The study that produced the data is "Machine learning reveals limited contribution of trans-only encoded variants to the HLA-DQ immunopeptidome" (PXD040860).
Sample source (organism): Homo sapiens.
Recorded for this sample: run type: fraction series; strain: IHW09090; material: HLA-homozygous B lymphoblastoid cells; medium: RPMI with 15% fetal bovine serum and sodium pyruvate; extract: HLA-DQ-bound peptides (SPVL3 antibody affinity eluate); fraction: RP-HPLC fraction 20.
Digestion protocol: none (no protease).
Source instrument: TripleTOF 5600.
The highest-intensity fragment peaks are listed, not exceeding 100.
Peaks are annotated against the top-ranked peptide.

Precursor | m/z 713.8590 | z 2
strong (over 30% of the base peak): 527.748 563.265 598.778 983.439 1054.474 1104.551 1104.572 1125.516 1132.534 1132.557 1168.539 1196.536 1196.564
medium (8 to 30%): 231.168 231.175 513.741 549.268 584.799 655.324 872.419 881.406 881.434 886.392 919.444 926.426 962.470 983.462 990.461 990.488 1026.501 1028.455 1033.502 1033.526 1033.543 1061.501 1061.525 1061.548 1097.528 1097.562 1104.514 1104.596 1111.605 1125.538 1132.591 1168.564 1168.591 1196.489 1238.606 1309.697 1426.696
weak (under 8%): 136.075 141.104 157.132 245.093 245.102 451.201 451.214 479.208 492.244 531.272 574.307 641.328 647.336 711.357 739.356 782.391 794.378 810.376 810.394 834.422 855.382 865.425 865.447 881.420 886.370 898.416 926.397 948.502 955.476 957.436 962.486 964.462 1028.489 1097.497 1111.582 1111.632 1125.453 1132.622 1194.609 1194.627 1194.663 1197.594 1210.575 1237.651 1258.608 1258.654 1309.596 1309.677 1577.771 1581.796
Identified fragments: y2 +IV = 231.168, y10 = 1111.582, y11 +M(ox) = 1258.608, b7 = 855.382, b8 +A = 926.426, b9 +Q = 1054.474, b9^2 = 527.748, b10 +A = 1125.516, b10^2 = 563.265, b11 +A = 1196.564, b11^2 = 598.778, b12^2 +I = 655.324, y11-CH4SO = 1194.627, b11-CH4SO = 1132.557, a2 = 141.104, a10 = 1097.528, a11 = 1168.564, imm(Y) = 136.075
Putative peptide: APM(ox)YYRGAQAAIV, 99%
Chemical formula: C64H99N17O18S; Share of listed intensity explained: 35%; Cleavages seen: 8 of 12; Measured neutral mass: 1425.703 Da; Order not shown by the fragments: A1-P2, Y4-G7